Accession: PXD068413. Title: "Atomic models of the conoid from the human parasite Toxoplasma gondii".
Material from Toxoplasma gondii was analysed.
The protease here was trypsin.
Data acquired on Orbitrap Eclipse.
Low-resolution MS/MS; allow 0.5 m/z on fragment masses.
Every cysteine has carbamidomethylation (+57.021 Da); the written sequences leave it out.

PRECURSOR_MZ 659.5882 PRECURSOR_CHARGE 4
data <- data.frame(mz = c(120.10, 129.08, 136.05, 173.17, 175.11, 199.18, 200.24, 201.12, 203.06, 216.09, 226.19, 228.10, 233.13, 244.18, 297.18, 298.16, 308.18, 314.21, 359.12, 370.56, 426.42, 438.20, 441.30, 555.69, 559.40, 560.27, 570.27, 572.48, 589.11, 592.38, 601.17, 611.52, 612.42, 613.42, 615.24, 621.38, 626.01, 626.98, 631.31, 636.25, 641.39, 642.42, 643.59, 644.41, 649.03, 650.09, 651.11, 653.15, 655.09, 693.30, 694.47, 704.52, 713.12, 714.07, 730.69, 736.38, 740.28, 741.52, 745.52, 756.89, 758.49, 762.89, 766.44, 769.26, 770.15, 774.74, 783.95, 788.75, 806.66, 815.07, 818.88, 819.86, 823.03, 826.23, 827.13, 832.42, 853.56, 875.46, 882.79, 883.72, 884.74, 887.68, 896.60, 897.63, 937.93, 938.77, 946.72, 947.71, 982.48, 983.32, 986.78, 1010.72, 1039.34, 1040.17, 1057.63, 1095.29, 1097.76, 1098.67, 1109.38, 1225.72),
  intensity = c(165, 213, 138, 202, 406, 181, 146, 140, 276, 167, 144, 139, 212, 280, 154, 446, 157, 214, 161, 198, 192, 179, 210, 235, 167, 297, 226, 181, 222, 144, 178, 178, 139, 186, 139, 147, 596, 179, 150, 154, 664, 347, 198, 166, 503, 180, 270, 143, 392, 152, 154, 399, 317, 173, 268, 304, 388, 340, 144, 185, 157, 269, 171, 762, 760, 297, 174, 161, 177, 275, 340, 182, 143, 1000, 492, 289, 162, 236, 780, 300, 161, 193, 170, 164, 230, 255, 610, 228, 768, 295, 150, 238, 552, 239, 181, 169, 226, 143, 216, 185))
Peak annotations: 175.11 y1 +R | 441.30 y3 +HE | 570.27 y4 +E | 641.39 y5 +A | 740.28 y6 +V | 853.56 y7 +L | 982.48 y8 +E | 1225.72 y10 +KD | 649.03 y11^2 +A | 713.12 y12^2 +Q | 769.26 y13^2 +L | 826.23 y14^2 +L | 882.79 y15^2 +L | 946.72 y16^2 +Q | 1039.34 y18^2 +NA | 736.38 y19^3 +E | 203.06 b2 +DS | 559.40 b5 +LNE | 298.16 b3-H2O | 642.42 y5 13C | 983.32 y8 13C
Best candidate: DSLNENAQLLLQAKDELVAEHER, probability 0.99
Mods: none
Formula: C111H183N33O41
Calculated mass: 2634.3249 Da
Explained intensity: 35%
Bonds covered: 17 of 22
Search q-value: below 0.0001
From protein: PH domain-containing protein (TGME49_208340, S8GKP6)
Location: 856-878
Species: Toxoplasma gondii